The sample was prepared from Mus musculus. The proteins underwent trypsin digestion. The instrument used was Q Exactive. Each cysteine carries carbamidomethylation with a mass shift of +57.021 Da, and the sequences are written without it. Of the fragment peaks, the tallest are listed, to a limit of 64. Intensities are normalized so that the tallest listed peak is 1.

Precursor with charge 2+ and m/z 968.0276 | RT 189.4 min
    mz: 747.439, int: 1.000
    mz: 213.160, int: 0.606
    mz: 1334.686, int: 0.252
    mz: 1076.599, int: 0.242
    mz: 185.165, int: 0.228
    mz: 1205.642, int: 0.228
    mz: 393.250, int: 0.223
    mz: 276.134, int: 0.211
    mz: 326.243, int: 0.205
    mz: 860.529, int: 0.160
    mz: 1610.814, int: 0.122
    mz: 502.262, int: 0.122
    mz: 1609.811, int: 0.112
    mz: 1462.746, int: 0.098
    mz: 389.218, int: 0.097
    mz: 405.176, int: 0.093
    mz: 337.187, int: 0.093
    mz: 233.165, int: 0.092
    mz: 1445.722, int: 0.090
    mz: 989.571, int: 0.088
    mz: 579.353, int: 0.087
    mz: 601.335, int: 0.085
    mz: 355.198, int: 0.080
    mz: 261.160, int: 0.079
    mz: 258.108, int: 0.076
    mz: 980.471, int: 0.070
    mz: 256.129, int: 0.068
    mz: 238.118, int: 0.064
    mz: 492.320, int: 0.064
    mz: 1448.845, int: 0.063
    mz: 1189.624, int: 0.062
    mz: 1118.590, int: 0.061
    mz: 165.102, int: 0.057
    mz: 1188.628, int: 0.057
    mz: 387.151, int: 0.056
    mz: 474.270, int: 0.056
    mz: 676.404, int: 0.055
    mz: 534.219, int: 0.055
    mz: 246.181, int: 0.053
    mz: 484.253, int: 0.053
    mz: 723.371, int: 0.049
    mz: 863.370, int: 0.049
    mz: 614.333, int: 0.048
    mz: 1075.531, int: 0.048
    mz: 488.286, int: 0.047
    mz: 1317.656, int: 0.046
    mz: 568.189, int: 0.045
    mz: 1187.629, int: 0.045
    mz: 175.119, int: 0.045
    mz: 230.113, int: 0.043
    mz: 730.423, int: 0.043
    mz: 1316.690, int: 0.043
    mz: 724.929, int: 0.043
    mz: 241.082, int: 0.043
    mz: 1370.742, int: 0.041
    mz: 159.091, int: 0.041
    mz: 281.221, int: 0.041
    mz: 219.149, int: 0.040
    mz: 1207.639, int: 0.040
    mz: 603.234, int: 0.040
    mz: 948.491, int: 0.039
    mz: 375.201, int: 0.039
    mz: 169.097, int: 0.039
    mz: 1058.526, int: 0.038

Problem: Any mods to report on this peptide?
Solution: No, none to report.

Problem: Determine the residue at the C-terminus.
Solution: It is lysine (K).

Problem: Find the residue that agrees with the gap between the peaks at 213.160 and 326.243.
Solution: Gap of 113.083 observed, consistent with residue mass 113.084 for leucine or isoleucine (L/I).

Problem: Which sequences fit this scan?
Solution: VLIFQEESEIPASVFVK (prob. 99%)

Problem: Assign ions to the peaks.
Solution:
- 169.097: int. PA
- 185.165: a2+
- 213.160: b2+
- 230.113: int. QE-CO
- 233.165: int. IF-CO
- 238.118: int. PAS-H2O
- 246.181: y2+
- 256.129: int. PAS
- 258.108: int. QE
- 261.160: int. IF
- 276.134: int. FQ
- 326.243: b3+
- 355.198: int. PASV
- 387.151: int. QEE
- 389.218: int. IFQ
- 393.250: y3+
- 405.176: int. FQE
- 492.320: y4+
- 534.219: int. FQEE
- 579.353: y5+
- 601.335: int. PASVFV
- 723.371: y13-NH3++
- 730.423: b6+
- 747.439: y7+
- 860.529: y8+
- 989.571: y9+
- 1075.531: b9+
- 1076.599: y10+
- 1187.629: y11-H2O+
- 1188.628: b10+
- 1189.624: b10+ 13C
- 1205.642: y11+
- 1316.690: y12-H2O+
- 1317.656: y12-NH3+
- 1334.686: y12+
- 1445.722: y13-NH3+
- 1462.746: y13+
- 1609.811: y14+
- 1610.814: y14+ 13C

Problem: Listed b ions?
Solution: b2, b3, b6, b9 and b10.

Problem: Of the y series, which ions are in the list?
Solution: y2, y3, y4, y5, y7, y8, y9, y10, y11, y12, y13 and y14.

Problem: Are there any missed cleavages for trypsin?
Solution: None were missed.

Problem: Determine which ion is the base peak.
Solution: Peak at m/z 747.439, assigned y7+: the last 7 residues (PASVFVK), charge 1+.